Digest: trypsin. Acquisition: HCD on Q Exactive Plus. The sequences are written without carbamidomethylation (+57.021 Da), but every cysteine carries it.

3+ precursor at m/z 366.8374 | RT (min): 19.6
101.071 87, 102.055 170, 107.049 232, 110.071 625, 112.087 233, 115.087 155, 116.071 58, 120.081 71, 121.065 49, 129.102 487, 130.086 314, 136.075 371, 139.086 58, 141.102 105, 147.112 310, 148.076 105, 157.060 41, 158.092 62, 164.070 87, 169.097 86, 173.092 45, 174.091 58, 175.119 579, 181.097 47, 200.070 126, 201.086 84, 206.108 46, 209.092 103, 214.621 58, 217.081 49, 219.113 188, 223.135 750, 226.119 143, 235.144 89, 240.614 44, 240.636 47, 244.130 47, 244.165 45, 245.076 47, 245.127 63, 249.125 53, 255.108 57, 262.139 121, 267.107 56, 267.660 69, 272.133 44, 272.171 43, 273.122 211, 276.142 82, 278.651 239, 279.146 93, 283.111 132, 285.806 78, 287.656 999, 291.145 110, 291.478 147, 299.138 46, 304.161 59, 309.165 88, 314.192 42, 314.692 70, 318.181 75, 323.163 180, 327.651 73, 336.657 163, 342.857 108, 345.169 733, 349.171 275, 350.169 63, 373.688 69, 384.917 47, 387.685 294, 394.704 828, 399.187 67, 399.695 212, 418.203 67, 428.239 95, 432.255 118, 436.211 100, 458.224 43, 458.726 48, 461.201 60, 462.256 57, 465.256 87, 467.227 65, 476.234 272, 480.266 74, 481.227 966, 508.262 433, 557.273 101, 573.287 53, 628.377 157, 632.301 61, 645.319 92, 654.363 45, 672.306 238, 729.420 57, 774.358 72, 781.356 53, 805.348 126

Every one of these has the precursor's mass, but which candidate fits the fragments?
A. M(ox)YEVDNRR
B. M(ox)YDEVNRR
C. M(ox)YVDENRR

Option C: M(ox)YVDENRR.

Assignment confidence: firm, 99%
Explained peaks: immonium E at 102.055; immonium R-NH3 at 112.087; immonium Y at 136.075; y1-NH3+ at 158.092; y1+ at 175.119; y3-NH3++ at 214.621; y3++ at 223.135; y4-H2O++ at 278.651; y4-NH3++ at 279.146; a2+ at 283.111; y4++ at 287.656; y2-NH3+ at 314.192; y5-NH3++ at 336.657; y5++ at 345.169; y6++ at 394.704; y3-NH3+ at 428.239; b4-CH4SO+ at 461.201; y7-H2O++ at 467.227; y7++ at 476.234; y4-NH3+ at 557.273; y5-NH3+ at 672.306
Probable second peptide in the scan: DRVHHEPQLSDK [z=4] - y1+ at 147.112; y2+ at 262.139; b2+ at 272.133; y3+ at 349.171; y4+ at 462.256; b4+ at 508.262; b5+ at 645.319; b6+ at 774.358